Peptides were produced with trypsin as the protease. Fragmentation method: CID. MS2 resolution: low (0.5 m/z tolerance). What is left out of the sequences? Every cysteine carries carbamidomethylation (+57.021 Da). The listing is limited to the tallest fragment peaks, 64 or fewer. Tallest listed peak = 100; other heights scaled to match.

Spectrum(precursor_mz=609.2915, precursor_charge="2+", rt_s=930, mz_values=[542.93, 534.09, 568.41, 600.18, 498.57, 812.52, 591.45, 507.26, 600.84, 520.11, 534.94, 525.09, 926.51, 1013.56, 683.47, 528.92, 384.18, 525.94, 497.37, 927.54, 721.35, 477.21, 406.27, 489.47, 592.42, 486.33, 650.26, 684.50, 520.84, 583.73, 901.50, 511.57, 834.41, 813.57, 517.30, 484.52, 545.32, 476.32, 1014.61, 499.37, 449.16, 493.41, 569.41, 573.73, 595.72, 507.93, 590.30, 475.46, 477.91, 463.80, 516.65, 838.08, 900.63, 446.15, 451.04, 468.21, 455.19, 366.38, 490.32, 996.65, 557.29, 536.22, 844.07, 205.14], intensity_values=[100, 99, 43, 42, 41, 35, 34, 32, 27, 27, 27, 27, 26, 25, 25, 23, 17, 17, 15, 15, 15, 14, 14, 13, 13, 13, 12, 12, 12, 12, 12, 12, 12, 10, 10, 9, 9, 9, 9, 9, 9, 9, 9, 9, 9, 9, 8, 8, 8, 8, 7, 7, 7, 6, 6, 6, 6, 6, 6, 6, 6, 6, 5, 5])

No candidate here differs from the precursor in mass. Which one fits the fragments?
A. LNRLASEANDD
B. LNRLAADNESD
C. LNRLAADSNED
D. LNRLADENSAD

D. Compare the matched b and y ions: 7 for A, 9 for B, 9 for C and 16 for D.

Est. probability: 99%
Matched peaks: y2 205.14, y4 406.27, y6 650.26, y7 721.35, y8 834.41, b3 384.18, b4 497.37, b5 568.41, b6 683.47, b7 812.52, b8 926.51, b8++ 463.80, b9 1013.56, b9++ 507.26, b10++ 542.93, b3-H2O 366.38, b9-NH3 996.65, p-H2O++ 600.18, b5 isotope 569.41, b6 isotope 684.50, b7 isotope 813.57, b8 isotope 927.54, b9 isotope 1014.61